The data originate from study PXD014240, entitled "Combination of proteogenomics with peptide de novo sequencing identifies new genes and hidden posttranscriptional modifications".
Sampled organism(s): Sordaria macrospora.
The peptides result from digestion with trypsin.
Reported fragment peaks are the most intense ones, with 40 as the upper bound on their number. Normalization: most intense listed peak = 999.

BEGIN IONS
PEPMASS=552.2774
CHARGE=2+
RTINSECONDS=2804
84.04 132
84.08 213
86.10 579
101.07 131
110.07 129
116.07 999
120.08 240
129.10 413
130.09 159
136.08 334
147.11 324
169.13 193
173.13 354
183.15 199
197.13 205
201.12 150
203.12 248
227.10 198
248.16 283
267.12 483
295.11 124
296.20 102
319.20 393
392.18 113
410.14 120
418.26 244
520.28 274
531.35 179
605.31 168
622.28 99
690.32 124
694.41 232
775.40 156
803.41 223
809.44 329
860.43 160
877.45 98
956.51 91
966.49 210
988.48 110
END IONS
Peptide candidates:
  M(ox)FDYLVATK | 0.99
Modified residues: oxidation on M1
Calculated monoisotopic mass: 1102.5369 Da
Bonds covered: 8 of 8
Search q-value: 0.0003
Neutral mass: 1102.540 Da
Marked peaks: 147.11 [y1+ +K], 248.16 [y2+ +T], 319.20 [y3+ +A], 418.26 [y4+ +V], 531.35 [y5+ +L], 694.41 [y6+ +Y], 809.44 [y7+ +D], 956.51 [y8+ +F], 295.11 [b2+ +M(ox)F], 410.14 [b3+ +D], 129.10 [y1-H2O+], 130.09 [y1-NH3+], 201.12 [y4-NH3++], 622.28 [b5-CH4SO+], 267.12 [a2+], 520.28 [parent-CH4SO++], 392.18 [internal DYL], 84.08 [immonium K-NH3], 86.10 [immonium L/I], 120.08 [immonium F], 136.08 [immonium Y]